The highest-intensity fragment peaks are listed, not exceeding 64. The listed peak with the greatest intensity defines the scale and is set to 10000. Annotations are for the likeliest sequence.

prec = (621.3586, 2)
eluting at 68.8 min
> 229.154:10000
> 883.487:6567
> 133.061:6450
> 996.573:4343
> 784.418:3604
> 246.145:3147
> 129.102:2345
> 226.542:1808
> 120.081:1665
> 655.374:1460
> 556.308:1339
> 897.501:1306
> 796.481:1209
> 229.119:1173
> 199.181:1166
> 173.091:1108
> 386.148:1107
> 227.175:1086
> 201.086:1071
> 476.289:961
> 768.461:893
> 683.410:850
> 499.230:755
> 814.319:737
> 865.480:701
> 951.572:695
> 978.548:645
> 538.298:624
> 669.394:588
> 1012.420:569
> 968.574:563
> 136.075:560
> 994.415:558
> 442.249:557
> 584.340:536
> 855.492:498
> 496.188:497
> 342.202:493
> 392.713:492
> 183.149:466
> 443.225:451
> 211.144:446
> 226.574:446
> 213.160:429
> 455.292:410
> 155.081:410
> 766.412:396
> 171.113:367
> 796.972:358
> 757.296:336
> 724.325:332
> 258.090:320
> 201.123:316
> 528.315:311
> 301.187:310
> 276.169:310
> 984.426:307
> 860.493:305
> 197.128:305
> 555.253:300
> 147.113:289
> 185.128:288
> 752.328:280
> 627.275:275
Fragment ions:
m/z 133.061: y1
m/z 173.091: a2
m/z 199.181: internal LI-28
m/z 201.086: b2
m/z 213.160: internal LV
m/z 227.175: internal LI
m/z 229.119: y2-17
m/z 246.145: y2
m/z 342.202: y3-17
m/z 392.713: b8^2
m/z 442.249: b9^2
m/z 443.225: b5
m/z 455.292: y8-18^2
m/z 528.315: a6
m/z 538.298: b6-18
m/z 556.308: b6
m/z 655.374: b7
m/z 766.412: b8-18
m/z 784.418: b8
m/z 855.492: a9
m/z 865.480: b9-18
m/z 883.487: b9
m/z 968.574: a10
m/z 996.573: b10
Best candidate: AEGGKLVEVLIN
ID confidence: secure, 99%
Other possibilities: n/a
Calculated monoisotopic mass: 1240.7027 Da | Precursor error: -0.0 ppm | Matched intensity: 52% | Backbone bonds with an ion: 8 of 11 | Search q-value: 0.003 | Protein match: 5'-nucleotidase/2',3'-cyclic phosphodiesterase-like hydrolase (Ferpe_0915, H9UBY3) | Observed mass: 1240.703 Da

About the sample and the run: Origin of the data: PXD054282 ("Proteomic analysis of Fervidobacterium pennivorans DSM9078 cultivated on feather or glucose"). Sample organism: Fervidobacterium pennivorans DSM 9078. Recorded for this sample: strain: DSM 9078; genome: CP003260. Cleaved with trypsin. Instrument | Orbitrap Exploris 480.